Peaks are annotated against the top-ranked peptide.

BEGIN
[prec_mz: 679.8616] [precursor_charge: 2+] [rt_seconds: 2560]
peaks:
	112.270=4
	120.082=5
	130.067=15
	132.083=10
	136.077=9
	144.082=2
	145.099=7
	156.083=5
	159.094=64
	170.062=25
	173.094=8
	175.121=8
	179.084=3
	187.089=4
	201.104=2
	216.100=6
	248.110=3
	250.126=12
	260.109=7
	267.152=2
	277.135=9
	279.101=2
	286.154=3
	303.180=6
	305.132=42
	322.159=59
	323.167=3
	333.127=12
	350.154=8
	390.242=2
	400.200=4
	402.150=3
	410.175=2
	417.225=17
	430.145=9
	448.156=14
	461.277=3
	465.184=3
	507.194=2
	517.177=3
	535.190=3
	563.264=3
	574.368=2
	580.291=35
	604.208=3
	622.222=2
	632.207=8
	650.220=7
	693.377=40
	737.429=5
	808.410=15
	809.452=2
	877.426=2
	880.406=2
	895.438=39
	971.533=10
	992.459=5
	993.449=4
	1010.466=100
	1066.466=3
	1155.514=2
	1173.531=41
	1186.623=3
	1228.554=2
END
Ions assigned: 390.24 y4, 461.28 y5, 574.37 y6, 737.43 y7, 971.53 y9, 1186.62 y11, 173.09 b2, 145.10 a2, 136.08 Imm-Y
Sequence: TASQYAYLASGVK
Confidence in the match: 90%
Calculated monoisotopic mass: 1357.6878 Da
Mass error: +15.3 ppm
Share of listed intensity explained: 7%
Bond coverage: 6 of 12
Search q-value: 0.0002
Observed mass: 1357.709 Da
Residues whose order the peaks leave open: T1-A2, S3-Q4, Y5-A6, S10-K13
Apparently also in the isolation window: WYDSDLYNQR [z=2] - 175.12 y1, 303.18 y2, 350.15 b2, 417.23 y3, 465.18 b3, 580.29 y4, 693.38 y5, 808.41 y6, 895.44 y7, 1010.47 y8, 1173.53 y9

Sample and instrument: The sample: material: bacterial cells; medium: meat simulation medium; time: exponential growth phase. Digestion was done with trypsin. Data were collected with HCD fragmentation on Q Exactive HF-X.